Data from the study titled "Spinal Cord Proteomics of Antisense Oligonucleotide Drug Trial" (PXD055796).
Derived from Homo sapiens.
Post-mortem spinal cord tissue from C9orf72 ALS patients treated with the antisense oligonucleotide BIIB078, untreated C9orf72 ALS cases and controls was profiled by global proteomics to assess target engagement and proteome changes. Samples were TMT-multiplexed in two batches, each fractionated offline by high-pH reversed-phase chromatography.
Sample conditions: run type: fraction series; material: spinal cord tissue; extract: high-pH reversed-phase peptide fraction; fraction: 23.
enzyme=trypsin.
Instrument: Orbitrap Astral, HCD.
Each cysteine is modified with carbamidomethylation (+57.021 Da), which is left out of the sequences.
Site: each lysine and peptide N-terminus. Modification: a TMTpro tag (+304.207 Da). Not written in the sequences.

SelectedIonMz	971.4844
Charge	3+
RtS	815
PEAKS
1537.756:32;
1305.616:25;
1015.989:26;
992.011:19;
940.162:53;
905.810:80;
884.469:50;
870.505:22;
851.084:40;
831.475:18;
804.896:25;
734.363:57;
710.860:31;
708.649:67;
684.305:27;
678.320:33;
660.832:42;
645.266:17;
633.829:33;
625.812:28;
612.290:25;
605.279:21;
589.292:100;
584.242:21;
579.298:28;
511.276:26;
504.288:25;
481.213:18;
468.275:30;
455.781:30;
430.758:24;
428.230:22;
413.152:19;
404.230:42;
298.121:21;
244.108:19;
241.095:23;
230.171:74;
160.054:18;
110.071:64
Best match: IDYGTGHEAAFAAFLCCLCK
Confidence: 0.90
Modifications: only the fixed ones; Elemental formula: C117[13C]14H200N28[15N]4O36S3; Explained intensity: 22%; Backbone bonds with an ion: 5 of 19; Taxon: Homo sapiens
Assigned peaks:
884.469  y4
579.298  y6++
589.292  b8++
1537.756  b12
804.896  b13++
110.071  imm H